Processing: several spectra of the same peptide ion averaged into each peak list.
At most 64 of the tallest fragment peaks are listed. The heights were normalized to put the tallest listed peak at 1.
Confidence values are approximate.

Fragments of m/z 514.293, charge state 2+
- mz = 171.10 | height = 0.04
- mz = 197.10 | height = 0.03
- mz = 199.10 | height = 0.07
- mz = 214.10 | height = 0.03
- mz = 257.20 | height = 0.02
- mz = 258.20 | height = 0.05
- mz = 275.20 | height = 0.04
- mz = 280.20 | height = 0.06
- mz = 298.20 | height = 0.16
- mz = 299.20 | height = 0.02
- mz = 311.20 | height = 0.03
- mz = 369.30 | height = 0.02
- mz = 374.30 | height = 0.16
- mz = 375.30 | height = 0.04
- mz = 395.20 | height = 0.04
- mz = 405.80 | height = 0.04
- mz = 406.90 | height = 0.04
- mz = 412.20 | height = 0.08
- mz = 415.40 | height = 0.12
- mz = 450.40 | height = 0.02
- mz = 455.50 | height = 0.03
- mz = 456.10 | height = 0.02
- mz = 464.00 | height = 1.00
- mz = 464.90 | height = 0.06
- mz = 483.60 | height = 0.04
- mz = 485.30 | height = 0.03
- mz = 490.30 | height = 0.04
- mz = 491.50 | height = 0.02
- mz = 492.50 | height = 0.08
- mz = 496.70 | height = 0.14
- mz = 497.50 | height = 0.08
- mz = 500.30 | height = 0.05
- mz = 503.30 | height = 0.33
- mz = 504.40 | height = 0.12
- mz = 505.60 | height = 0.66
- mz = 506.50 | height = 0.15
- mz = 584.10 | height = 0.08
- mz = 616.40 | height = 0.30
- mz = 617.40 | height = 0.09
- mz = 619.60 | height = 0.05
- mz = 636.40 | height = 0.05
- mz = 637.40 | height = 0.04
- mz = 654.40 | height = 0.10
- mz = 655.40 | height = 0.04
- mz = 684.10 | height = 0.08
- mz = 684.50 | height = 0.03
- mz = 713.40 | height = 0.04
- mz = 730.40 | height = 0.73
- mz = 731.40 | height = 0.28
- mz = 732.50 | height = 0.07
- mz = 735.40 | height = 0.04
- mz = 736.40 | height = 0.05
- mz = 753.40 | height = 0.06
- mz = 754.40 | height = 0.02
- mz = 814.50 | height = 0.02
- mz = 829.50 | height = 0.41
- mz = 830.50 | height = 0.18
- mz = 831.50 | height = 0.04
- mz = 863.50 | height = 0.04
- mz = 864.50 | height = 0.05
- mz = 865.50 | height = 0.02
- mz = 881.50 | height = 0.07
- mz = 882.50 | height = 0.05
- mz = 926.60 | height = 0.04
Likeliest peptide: TPVNIEVQK, probability 0.99
Modified residues: none
Monoisotopic mass: 1026.5710 Da
Cleavages seen: 8 of 8
Source protein: Whey acidic protein (Wap, P01174)
Position in protein: 71-79
Taxon: Rattus norvegicus
Peak annotations:
464.00: y8^2
730.40: y6
505.60: p-18^2
829.50: y7
503.30: y4
616.40: y5
731.40: y6+i
830.50: y7+i
298.20: b3
374.30: y3
504.40: y4+i
415.40: y7^2
654.40: b6
617.40: y5+i
412.20: b4
881.50: b8
199.10: b2
280.20: b3-18
753.40: b7
864.50: b8-17
882.50: b8+i
258.20: y2-17
736.40: b7-17
636.40: b6-18
863.50: b8-18
275.20: y2
395.20: b4-17
171.10: a2
713.40: y6-17
735.40: b7-18
926.60: y8
655.40: b6+i
375.30: y3+i
485.30: y4-18
865.50: b8-17+i
257.20: y2-18
754.40: b7+i

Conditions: Sample: Rattus norvegicus. Fragmentation type: CID. The fragment scans are low resolution (about ±0.5 m/z).